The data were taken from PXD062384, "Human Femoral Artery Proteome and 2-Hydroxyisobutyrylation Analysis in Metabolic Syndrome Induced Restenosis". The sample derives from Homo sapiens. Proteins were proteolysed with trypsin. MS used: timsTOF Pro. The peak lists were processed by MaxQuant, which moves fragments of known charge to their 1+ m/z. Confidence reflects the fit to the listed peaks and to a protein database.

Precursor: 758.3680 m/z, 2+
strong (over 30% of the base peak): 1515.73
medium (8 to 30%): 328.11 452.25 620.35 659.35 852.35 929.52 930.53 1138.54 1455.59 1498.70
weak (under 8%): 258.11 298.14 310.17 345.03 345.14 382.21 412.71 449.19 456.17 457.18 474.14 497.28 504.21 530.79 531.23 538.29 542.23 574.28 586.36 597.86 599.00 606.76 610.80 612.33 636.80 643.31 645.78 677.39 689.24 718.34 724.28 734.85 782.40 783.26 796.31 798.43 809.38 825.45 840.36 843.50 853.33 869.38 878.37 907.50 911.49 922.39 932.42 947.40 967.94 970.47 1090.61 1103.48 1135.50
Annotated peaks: [(310.17, "y2+"), (452.25, "y4+"), (929.52, "y8+"), (530.79, "y9++"), (345.14, "b3+"), (456.17, "b4+"), (724.28, "b6+"), (852.35, "b7+"), (1135.50, "b10+"), (328.11, "b3-NH3+"), (947.40, "b8-H2O+"), (1515.73, "precursor+")]
Matches:
#1 TNEQ(-17.03)MHQLVAAYK (unlikely)
#2 TN(-17.03)EQMHQLVAAYK (unlikely)
Neutral mass: 1514.721 Da